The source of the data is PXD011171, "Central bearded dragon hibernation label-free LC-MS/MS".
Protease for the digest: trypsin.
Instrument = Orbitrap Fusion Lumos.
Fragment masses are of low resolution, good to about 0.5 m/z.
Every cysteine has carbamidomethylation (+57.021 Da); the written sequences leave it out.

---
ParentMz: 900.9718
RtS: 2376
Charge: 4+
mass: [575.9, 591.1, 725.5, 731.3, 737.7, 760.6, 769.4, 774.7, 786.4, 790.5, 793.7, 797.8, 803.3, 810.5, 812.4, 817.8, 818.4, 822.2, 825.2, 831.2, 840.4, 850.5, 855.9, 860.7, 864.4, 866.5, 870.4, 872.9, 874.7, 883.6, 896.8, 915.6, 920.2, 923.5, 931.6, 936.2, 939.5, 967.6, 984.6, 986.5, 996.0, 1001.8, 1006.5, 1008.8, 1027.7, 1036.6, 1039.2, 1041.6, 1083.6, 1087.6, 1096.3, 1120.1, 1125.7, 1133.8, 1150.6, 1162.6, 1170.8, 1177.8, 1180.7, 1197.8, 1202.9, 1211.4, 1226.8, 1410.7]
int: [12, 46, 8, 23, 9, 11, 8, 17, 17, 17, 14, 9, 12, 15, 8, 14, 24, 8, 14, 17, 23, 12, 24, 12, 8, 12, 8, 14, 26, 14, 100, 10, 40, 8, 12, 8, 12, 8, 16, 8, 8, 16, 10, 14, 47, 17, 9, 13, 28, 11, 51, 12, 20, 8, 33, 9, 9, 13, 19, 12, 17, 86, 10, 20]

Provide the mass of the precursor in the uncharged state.
3599.858 Da, calculated as (m/z − 1.00728) × 4.

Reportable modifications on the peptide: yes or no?
None to report.

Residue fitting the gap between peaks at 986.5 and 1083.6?
The two peaks differ by 97.1; this matches proline (P), residue mass 97.1.

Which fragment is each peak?
591.1 -> y11(2+); 774.7 -> b13(2+); 786.4 -> y7; 810.5 -> b7; 896.8 -> parent-18(4+); 915.6 -> y8; 920.2 -> y17(2+); 986.5 -> y9; 1008.8 -> b17(2+); 1027.7 -> y19(2+); 1036.6 -> b9; 1083.6 -> y10; 1096.3 -> y20(2+); 1150.6 -> b10; 1162.6 -> y11-18; 1177.8 -> y21(2+); 1180.7 -> y11; 1211.4 -> b21(2+); 1410.7 -> b12

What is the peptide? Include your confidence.
VQTDRPIPENPYHSKPRPPPNPPAEGELKPSR (secure)

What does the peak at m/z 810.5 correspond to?
That peak, m/z 810.5, is b7: the first 7 residues (VQTDRPI), charge 1+.

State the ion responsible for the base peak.
The m/z 896.8 peak is parent-18(4+), meaning the whole peptide after loss of water.